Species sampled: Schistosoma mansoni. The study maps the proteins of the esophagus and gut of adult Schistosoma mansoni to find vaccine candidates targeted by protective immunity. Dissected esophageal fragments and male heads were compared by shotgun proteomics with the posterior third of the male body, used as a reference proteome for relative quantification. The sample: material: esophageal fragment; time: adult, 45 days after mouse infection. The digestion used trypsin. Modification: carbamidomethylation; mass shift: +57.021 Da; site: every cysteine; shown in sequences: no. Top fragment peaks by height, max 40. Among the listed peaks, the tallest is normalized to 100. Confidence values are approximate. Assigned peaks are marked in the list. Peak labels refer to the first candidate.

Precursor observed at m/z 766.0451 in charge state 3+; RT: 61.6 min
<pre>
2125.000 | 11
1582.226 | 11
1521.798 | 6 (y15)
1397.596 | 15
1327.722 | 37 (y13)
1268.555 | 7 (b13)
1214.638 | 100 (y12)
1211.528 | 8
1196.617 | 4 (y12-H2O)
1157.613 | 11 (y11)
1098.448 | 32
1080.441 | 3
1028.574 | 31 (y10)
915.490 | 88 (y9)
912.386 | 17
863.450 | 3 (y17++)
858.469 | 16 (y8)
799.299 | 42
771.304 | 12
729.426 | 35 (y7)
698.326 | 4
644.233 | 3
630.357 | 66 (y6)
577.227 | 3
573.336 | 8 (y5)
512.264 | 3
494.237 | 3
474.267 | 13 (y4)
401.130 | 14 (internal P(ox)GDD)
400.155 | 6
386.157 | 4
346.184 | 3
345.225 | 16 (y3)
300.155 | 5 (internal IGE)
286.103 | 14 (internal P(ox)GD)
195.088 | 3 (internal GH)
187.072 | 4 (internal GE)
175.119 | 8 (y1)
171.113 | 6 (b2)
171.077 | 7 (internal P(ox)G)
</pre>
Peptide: GLP(ox)GDDGFGHIGEIGEVGVEGLR
Certainty: moderate, 70%
Observed mass: 2295.113 Da